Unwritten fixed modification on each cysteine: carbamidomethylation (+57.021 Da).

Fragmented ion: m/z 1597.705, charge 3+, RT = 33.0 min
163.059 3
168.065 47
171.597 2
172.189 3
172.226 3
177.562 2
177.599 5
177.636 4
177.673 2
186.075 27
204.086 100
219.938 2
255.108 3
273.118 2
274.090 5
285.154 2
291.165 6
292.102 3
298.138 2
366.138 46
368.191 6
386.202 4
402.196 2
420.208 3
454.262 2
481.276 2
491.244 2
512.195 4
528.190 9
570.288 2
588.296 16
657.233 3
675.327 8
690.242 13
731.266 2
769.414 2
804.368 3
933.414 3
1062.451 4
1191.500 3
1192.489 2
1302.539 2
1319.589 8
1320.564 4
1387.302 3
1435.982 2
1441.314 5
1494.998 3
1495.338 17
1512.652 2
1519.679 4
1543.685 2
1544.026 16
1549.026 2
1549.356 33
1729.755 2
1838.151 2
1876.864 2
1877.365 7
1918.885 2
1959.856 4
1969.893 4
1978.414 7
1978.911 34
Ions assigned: 168.065 HexNAc-2H2O oxonium, 186.075 HexNAc-H2O oxonium, 204.086 HexNAc oxonium, 255.108 internal-GNT-H2O, 273.118 internal-GNT, 285.154 b3, 291.165 y3, 298.138 internal-PAE, 366.138 HexHexNAc oxonium, 368.191 b4-H2O, 386.202 b4, 402.196 y4-H2O, 420.208 y4, 481.276 b5-H2O, 491.244 y5, 512.195 HexHexNAcFuc oxonium, 528.190 Hex2HexNAc oxonium, 570.288 y6-H2O, 588.296 y6, 675.327 y7, 769.414 b8-NH3, 804.368 y8, 933.414 y9, 1062.451 y10, 1191.500 y11, 1302.539 y12-NH3, 1494.998 Y4+++, 1519.679 y14, 1549.026 Y5+++, 1876.864 Y0++, 1877.365 Y0++ 13C, 1978.414 Y1++
Best hit: LGNTISSLFGGGTTPDAKENGTDTVQEEEESPAEGSK, glycosylated (about 1038 Da of glycan, composition uncertain)
Confidence in the match: 90%

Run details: Proteins were subjected to digestion with trypsin. Fragmentation by HCD.